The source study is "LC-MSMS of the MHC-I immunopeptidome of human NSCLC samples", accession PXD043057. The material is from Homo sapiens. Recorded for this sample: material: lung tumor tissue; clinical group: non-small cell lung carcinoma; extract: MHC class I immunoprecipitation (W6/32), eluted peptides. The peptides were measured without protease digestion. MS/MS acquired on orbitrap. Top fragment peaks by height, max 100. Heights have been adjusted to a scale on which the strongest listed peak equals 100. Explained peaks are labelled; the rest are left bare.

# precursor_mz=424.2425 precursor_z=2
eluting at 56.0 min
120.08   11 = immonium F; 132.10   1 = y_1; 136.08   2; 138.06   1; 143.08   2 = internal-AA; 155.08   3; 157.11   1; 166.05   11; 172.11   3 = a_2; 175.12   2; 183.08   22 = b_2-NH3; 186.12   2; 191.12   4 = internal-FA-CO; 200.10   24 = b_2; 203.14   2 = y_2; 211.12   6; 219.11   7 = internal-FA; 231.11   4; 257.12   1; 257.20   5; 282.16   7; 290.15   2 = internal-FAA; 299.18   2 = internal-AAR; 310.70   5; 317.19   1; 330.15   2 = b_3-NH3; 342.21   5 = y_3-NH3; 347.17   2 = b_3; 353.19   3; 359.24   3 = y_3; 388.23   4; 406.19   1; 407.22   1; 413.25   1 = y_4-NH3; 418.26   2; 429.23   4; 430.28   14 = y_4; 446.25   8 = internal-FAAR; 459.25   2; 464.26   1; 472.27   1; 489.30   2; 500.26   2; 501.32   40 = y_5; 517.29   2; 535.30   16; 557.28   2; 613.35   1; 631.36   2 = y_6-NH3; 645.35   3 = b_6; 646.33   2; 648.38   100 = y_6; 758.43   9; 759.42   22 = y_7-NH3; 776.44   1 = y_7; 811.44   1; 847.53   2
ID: AQFAARAI, 99%
Modified residues: none
Calculated mass: 846.4712 Da
Cleavages seen: 7 of 7